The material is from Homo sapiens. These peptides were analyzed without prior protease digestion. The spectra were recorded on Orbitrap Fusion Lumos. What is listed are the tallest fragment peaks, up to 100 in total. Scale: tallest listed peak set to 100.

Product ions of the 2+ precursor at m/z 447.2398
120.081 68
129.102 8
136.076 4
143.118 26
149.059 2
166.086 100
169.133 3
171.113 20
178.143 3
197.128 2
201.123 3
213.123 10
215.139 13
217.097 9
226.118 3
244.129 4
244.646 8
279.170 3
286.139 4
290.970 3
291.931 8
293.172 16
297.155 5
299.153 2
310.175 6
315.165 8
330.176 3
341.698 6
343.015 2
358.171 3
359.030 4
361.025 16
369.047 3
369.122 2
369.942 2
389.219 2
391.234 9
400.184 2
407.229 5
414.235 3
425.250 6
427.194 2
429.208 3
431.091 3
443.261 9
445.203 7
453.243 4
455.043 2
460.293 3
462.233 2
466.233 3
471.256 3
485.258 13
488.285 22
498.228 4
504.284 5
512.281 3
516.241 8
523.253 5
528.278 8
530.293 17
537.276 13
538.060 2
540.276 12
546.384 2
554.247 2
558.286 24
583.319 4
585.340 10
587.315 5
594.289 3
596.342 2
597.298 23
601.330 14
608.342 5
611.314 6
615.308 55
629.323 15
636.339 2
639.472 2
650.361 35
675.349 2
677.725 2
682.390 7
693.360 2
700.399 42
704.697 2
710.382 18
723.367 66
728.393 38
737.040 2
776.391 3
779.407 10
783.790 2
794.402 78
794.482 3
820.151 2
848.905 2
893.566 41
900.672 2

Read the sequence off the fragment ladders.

Neutral precursor mass: 892.465 Da, from m/z 447.2398 at charge 2+.

y series from the C-terminal end, starting value H2O + H+ (19.018):
y1 166.086: +147.068 = F
y2 279.170: +113.084 = L/I
y 608.342: +329.172 = residues left unassigned
y 723.367: +115.025 = D
y 794.402: +71.035 = A
How far from the last y ion to MH+? 99.07 = V

b ladder, starting at 1.007 for a proton, read from the N-terminus:
b2 171.113: +170.106 = possibly A + V, or G + L/I (order not shown)
b3 286.139: +115.026 = D
b4 414.235: +128.096 = K
b5 471.256: +57.021 = G
b6 528.278: +57.022 = G
b7 615.308: +87.030 = S
b8 728.393: +113.085 = L/I
Gap between the last b ion and the whole peptide (MH+, less water): 147.07 = F

The match is the peptide VADKGGSIF. Its calculated mass is 892.465 Da. These steps cannot tell L from I.

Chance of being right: 0.99
Matched peaks:
166.086: y1
279.170: y2
608.342: y6
723.367: y7
794.402: y8
171.113: b2
286.139: b3
414.235: b4
471.256: b5
528.278: b6
615.308: b7
728.393: b8
462.233: y5-H2O
776.391: y8-H2O
453.243: b5-H2O
597.298: b7-H2O
299.153: b7-H2O^2
710.382: b8-H2O
143.118: a2
443.261: a5
587.315: a7
700.399: a8
201.123: internal SI
244.129: internal DK
315.165: internal ADK
330.176: internal KGGS
358.171: internal DKGG
120.081: immonium F